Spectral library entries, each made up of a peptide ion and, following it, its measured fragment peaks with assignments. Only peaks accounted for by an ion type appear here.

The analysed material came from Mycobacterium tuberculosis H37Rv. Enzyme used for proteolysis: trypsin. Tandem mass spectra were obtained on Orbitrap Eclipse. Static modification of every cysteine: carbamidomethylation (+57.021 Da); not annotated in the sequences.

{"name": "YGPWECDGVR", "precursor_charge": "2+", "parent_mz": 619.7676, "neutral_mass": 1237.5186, "peakList": [[136.0757,37,"immonium Y"],[175.1191,26,"y_1"],[509.7260,100,"y_8²⁺"],[538.2370,15,"y_9²⁺"],[606.2692,46,"y_5"],[735.3129,88,"y_6"],[921.3909,65,"y_7"],[1018.4440,22,"y_8"],[1075.4678,25,"y_9"]]}
Confidence: 99%